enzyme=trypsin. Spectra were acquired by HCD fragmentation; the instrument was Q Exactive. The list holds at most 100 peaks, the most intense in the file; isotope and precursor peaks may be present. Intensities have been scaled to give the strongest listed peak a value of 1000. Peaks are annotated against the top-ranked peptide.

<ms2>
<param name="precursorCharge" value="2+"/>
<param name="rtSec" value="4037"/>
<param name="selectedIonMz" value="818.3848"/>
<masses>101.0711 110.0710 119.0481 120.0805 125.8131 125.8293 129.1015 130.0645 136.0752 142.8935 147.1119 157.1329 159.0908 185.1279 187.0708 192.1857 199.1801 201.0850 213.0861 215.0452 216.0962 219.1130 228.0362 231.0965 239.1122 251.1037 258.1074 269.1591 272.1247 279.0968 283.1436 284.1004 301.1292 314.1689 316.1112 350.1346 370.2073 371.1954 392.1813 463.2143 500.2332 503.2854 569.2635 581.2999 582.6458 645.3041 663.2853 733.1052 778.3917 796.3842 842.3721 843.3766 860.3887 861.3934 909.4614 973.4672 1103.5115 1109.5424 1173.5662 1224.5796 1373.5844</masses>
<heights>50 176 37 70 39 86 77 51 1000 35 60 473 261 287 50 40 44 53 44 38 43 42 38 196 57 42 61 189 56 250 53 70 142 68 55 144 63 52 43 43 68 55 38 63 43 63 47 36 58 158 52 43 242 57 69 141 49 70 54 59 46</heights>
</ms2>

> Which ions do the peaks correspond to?
269.1591: y2 +HI
370.2073: y3 +T
645.3041: y5 +M(ox)Q
860.3887: y7 +SQ
973.4672: y8 +L
1173.5662: y10 +AE
185.1279: b2 +AL
463.2143: b4 +YD
663.2853: b6 +AE
581.2999: y5-CH4SO
842.3721: y7-H2O
1224.5796: y11-CH4SO
157.1329: a2
187.0708: internal DA
201.0850: internal AE
216.0962: internal SQ
239.1122: internal TH
251.1037: internal YD-CO
279.0968: internal YD
314.1689: internal AEL
316.1112: internal DAE
350.1346: internal YDA
392.1813: internal LYD
101.0711: Q immonium
110.0710: H immonium
136.0752: Y immonium
843.3766: y7-H2O isotope
861.3934: y7 isotope

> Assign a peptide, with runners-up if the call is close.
{"ALYDAELSQM(ox)QTHI": "99%"}